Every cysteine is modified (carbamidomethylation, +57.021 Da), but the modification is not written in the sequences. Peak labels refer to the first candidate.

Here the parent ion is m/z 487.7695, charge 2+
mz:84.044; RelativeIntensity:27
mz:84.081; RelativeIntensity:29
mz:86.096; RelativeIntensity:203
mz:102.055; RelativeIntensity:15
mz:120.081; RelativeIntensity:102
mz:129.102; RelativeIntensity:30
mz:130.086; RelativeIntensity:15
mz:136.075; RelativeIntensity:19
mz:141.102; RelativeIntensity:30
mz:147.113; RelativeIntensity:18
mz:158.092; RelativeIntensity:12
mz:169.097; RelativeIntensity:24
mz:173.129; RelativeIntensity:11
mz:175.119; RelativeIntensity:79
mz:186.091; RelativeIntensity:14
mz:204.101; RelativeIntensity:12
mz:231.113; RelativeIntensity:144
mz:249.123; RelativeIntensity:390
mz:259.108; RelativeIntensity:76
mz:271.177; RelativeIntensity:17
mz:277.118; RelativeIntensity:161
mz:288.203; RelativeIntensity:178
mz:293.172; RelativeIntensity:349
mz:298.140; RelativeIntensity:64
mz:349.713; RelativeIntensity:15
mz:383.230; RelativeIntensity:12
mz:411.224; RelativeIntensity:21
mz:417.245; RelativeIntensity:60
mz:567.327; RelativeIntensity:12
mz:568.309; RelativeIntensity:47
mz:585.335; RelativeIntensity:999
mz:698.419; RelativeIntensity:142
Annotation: 84.044 is imm(E-H2O), 86.096 is imm(L/I), 102.055 is a1, 120.081 is imm(F), 141.102 is internal PA-CO, 158.092 is y1-NH3, 169.097 is internal PA, 175.119 is y1, 249.123 is a2, 259.108 is b2-H2O, 271.177 is y2-NH3, 277.118 is b2, 288.203 is y2, 293.172 is y5²⁺, 298.140 is internal PAE, 349.713 is y6²⁺, 411.224 is internal LPAE, 417.245 is y3, 567.327 is y5-H2O, 568.309 is y5-NH3, 585.335 is y5, 698.419 is y6
Peptide candidates: {"EFLPAEIR": "99%"}
Precursor error: +1.2 ppm; Share of listed intensity explained: 91%; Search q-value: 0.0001; Order not shown by the fragments: E1-F2, P4-A5

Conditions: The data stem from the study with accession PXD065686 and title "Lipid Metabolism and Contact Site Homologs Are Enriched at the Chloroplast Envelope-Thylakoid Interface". Source organism: Lathyrus oleraceus. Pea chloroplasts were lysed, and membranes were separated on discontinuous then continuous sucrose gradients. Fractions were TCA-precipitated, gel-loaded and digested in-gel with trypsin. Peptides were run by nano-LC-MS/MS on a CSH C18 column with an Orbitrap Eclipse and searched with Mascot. Experimental condition: material: chloroplast membrane fraction; extract: sucrose gradient membrane fraction, in-gel tryptic digest. Enzyme: trypsin. The measurements were made on Orbitrap Eclipse.